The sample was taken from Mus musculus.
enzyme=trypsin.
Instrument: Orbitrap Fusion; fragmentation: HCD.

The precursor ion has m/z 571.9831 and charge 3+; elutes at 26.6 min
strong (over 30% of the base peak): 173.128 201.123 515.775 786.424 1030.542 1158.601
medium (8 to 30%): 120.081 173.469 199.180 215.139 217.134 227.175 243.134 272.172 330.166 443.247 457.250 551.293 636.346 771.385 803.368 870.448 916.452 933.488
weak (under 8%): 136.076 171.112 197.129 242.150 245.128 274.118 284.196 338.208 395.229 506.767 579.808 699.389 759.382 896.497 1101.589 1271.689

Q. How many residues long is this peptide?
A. It has 15 residues.

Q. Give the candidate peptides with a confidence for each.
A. SLEIIGAPFSK[GG]GQPR - confident

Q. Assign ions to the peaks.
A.
173.128  a2
515.775  y8^2+
1030.542  y8
201.123  b2
1158.601  y10
786.424  y6
330.166  b3
933.488  y7
199.180  internal II-28
215.139  internal LE-28
457.250  y4
272.172  y2
243.134  internal LE
227.175  internal II
551.293  y9^2+
120.081  imm. F
636.346  y11^2+
217.134  internal PF-28
443.247  b4
699.389  y5
171.112  internal IG
506.767  y8-18^2+
284.196  internal IIG
1101.589  y9
1271.689  y11
579.808  y10^2+
245.128  internal PF
759.382  internal PFSK[GG]GQ
242.150  internal IGA

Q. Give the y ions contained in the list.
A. y2, y4, y5, y6, y7, y8, y9, y10 and y11.

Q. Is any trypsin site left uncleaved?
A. No.